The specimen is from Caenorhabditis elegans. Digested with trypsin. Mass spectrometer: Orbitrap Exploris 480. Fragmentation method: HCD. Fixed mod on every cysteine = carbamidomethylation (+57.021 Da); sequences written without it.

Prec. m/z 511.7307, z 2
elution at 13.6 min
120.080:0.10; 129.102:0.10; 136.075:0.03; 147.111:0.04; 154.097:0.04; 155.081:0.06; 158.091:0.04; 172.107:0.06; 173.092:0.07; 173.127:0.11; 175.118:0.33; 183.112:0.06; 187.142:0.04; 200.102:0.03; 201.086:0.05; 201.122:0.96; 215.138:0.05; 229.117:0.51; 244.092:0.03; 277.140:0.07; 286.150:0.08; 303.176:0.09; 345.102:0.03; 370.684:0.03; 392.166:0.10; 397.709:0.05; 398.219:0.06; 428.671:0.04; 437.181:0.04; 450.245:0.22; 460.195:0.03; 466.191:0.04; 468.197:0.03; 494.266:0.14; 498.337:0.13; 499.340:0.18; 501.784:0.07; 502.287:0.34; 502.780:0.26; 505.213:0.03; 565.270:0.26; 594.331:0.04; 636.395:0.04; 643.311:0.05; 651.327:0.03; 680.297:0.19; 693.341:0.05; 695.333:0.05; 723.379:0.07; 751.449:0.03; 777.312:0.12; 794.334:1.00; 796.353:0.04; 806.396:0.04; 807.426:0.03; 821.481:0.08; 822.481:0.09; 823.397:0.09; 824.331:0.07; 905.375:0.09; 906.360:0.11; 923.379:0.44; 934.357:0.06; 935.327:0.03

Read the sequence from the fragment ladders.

Precursor neutral mass is 1021.447 Da (m/z 511.7307, charge state 2+).

Series: y; read from: C-terminus; start: water plus a proton (19.018):
y1 175.118: +156.100 = R
y2 303.176: +128.058 = Q
y3 450.245: +147.069 = F
y4 565.270: +115.025 = D
y5 680.297: +115.027 = D
y6 794.334: +114.037 = N
y7 923.379: +129.045 = E
The gap from the last y ion to the whole peptide (MH+) is 99.08, which corresponds to V

VENDDFQR matches; calculated mass 1021.446 Da.

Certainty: 0.99
Peak identities:
175.118 y1+
303.176 y2+
450.245 y3+
565.270 y4+
680.297 y5+
794.334 y6+
923.379 y7+
229.117 b2+
158.091 y1-NH3+
286.150 y2-NH3+
777.312 y6-NH3+
905.375 y7-H2O+
906.360 y7-NH3+
201.122 a2+
244.092 EN internal
345.102 NDD internal
120.080 imm. F